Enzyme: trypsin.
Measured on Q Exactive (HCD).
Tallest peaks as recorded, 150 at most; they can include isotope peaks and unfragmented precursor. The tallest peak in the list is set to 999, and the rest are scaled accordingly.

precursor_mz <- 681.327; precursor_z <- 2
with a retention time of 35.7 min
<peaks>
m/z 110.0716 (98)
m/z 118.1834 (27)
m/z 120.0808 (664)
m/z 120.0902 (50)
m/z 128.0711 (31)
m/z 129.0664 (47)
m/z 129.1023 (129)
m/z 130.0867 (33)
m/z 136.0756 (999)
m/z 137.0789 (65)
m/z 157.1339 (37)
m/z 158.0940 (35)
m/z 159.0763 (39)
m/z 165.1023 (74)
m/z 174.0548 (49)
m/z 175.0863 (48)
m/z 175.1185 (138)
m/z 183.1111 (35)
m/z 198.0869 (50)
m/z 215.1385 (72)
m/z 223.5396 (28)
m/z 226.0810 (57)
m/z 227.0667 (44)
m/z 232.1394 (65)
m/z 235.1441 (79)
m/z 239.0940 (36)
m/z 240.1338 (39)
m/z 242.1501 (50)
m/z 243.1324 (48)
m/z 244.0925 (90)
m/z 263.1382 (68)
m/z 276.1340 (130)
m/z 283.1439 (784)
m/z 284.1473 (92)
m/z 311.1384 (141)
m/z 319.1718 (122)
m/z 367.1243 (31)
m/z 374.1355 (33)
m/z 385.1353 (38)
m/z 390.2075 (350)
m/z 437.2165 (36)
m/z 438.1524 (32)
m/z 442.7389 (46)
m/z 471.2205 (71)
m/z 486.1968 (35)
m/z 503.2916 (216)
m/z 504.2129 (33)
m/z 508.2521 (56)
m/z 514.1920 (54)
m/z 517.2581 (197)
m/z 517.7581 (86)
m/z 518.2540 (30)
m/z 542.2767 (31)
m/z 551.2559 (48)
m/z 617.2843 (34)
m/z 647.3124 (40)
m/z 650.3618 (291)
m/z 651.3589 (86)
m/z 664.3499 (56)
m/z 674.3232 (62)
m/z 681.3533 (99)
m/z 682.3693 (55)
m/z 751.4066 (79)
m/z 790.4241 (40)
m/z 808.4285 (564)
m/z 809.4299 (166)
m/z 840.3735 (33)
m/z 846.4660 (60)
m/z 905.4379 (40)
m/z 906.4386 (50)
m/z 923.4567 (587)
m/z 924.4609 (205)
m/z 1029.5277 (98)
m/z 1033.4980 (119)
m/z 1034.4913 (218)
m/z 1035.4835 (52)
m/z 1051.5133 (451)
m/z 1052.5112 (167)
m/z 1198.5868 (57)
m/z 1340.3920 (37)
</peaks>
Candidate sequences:
* YFQDGTFIASGR (confident, 99%)
PTMs: none | Theoretical neutral mass: 1360.6412 Da | Backbone bonds with an ion: 11 of 11
Identified fragments: 120.08 = immonium F, 136.08 = immonium Y, 137.08 = immonium Y 13C, 158.09 = y1-NH3, 159.08 = GT internal, 175.12 = y1, 232.14 = y2, 244.09 = QD internal, 276.13 = FQ internal, 283.14 = a2, 284.15 = a2 13C, 311.14 = b2, 319.17 = y3, 390.21 = y4, 503.29 = y5, 517.26 = y10-H2O++, 517.76 = y10-H2O++ 13C, 650.36 = y6, 751.41 = y7, 790.42 = y8-H2O, 808.43 = y8, 809.43 = y8 13C, 905.44 = y9-H2O, 923.46 = y9, 924.46 = y9 13C, 1033.50 = y10-H2O, 1034.49 = y10-NH3, 1051.51 = y10, 1052.51 = y10 13C, 1198.59 = y11